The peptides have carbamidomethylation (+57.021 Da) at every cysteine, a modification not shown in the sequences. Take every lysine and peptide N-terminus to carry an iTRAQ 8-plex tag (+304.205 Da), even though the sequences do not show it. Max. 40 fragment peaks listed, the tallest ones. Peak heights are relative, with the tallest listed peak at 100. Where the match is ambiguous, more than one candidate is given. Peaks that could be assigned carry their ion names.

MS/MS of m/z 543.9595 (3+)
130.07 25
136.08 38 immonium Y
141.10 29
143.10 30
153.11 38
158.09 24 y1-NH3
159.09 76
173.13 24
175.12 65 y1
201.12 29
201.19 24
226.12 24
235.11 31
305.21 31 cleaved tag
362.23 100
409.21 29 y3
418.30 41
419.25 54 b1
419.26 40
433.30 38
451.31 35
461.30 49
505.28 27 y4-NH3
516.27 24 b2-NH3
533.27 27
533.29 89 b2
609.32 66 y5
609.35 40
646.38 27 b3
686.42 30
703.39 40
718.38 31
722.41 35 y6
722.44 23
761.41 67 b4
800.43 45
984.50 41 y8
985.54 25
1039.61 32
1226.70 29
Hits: {"NNIDFLSLYAR": "99%"}
Chemical formula: C67[13C]7H116N19[15N]O21 | Theoretical neutral mass: 1628.8829 Da | Precursor error: -16.1 ppm | Bonds covered: 8 of 10 | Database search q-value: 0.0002 | Precursor neutral mass: 1628.857 Da

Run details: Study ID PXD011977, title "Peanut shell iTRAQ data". This sample is of Arachis hypogaea origin. Sample details: run type: fraction series; material: shell; extract: high-pH reversed-phase peptide fraction; itraq channels: mixed treatment conditions. Proteins were cut into peptides with trypsin. MS used: TripleTOF 5600.